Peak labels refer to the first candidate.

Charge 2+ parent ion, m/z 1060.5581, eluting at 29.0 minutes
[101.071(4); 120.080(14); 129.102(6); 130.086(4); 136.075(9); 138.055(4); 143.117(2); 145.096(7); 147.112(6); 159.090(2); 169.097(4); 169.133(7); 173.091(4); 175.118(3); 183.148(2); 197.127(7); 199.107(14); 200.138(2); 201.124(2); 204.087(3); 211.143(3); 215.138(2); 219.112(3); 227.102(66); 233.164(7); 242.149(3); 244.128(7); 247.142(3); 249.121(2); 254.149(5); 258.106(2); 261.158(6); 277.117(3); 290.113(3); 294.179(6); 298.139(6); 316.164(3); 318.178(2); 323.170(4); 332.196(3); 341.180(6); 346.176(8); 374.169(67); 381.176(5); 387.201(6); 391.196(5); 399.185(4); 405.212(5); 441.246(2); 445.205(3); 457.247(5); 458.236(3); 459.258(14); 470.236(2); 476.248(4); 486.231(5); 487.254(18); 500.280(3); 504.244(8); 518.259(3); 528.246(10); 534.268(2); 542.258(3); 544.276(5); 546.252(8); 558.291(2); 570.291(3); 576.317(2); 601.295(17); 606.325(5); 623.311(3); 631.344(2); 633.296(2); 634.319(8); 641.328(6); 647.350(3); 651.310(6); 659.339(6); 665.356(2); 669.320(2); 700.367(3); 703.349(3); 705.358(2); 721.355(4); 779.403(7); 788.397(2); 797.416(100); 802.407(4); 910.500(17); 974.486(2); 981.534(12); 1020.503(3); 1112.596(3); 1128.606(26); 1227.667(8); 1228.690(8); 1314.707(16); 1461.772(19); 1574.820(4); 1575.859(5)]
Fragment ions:
- 147.112: y1 +K
- 294.179: y2 +F
- 457.247: y3 +Y
- 544.276: y4 +S
- 601.295: y5 +G
- 700.367: y6 +V
- 797.416: y7 +P
- 910.500: y8 +I
- 981.534: y9 +A
- 1128.606: y10 +F
- 1227.667: y11 +V
- 1314.707: y12 +S
- 1461.772: y13 +F
- 173.091: b2 +TA
- 399.185: b4 +PE
- 546.252: b5 +F
- 659.339: b6 +I
- 129.102: y1-H2O
- 130.086: y1-NH3
- 779.403: y7-H2O
- 381.176: b4-H2O
- 528.246: b5-H2O
- 641.328: b6-H2O
- 788.397: b7-H2O
- 974.486: b9-H2O
- 145.096: a2
- 242.149: a3
- 518.259: a5
- 631.344: a6
- 169.097: AP internal
- 169.133: PV-CO internal
- 183.148: IP-CO internal
- 197.127: PV internal
- 199.107: PE-CO internal
- 211.143: IP internal
- 219.112: FA internal
- 227.102: PE internal
- 233.164: FI-CO internal
- 244.128: VGS internal
- 247.142: VF internal
- 249.121: EF-CO internal
- 254.149: PVG internal
- 261.158: FI internal
- 277.117: EF internal
- 298.139: APE internal
- 318.178: VFA internal
- 332.196: FAI internal
- 341.180: PVGS internal
- 374.169: PEF internal
- 405.212: SVFA internal
- 445.205: APEF internal
- 487.254: PEFI internal
- 504.244: PVGSY internal
- 634.319: PEFIF internal
- 651.310: PVGSYF internal
- 721.355: PEFIFS internal
- 120.080: F immonium
- 136.075: Y immonium
Suggested sequence: TAPEFIFSVFAIPVGSYFK - 0.99
Modifications: none | Elemental formula: C106H150N20O26 | Explained intensity: 80% | Cleavages seen: 16 of 18 | Stretches of unproven order: T1-A2, P3-E4

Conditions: Enzyme: trypsin. Data were collected with HCD fragmentation on Q Exactive HF.